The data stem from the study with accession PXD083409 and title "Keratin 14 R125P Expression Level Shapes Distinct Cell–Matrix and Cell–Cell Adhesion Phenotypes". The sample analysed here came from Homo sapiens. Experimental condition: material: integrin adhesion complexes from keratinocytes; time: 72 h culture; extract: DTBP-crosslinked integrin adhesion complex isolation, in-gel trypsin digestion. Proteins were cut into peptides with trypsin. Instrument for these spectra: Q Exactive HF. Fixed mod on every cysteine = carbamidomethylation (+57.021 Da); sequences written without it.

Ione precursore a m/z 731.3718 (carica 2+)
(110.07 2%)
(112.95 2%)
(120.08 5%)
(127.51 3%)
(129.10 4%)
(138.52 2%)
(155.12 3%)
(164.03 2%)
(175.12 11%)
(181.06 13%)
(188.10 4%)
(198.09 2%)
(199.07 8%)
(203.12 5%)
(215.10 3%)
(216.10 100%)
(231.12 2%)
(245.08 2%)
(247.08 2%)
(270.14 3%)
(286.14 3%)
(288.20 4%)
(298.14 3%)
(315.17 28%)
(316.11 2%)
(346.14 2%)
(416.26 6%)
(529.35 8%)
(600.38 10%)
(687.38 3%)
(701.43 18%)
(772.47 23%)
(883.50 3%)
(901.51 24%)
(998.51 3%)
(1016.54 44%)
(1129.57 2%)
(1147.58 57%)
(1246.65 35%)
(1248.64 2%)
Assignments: y1 = 175.12, y2 = 288.20, y3 = 416.26, y4 = 529.35, y5 = 600.38, y6 = 701.43, y7 = 772.47, y8 = 901.51, y9 = 1016.54, y10 = 1147.58, y11 = 1246.65, b2 = 216.10, b3 = 315.17, y8-H2O = 883.50, y10-H2O = 1129.57, b2-H2O = 198.09, b2-NH3 = 199.07, b3-NH3 = 298.14, a2 = 188.10, internal VM-CO = 203.12, internal VM = 231.12, internal DE = 245.08, internal MD = 247.08, internal DEA = 316.11, internal VMD = 346.14
Interpretation: SQVMDEATALQLR
Probability: 99%
Theoretical neutral mass: 1460.7293 Da
Precursor mass error: -0.2 ppm
Cleavages seen: 11 of 12
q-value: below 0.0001
Measured neutral mass: 1460.729 Da